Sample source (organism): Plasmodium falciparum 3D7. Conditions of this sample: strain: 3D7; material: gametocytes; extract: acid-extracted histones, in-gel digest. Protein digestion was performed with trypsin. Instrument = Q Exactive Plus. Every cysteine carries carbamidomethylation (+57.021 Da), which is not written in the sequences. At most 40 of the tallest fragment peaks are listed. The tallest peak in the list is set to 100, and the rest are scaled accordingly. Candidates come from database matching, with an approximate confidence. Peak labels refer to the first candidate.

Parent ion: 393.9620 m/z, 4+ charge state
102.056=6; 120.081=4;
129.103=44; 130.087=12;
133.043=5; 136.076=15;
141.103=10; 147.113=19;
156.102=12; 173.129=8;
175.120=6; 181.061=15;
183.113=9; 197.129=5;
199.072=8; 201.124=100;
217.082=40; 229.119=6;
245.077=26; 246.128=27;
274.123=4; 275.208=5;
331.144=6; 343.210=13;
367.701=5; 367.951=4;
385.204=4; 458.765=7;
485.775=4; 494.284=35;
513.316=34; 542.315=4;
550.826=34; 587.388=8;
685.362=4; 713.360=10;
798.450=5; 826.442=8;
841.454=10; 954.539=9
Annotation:
- y1, 147.113
- y2, 275.208
- y7 2+, 458.765
- y8 2+, 494.284
- y9 2+, 550.826
- b2, 229.119
- y1-H2O, 129.103
- y1-NH3, 130.087
- y8-NH3 2+, 485.775
- y9-NH3 2+, 542.315
- a2, 201.124
- imm. E, 102.056
Call: DIDELAERENLKK - confident
Calculated mass: 1571.8155 Da
Cleavages seen: 6 of 12
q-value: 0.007
Precursor neutral mass: 1571.819 Da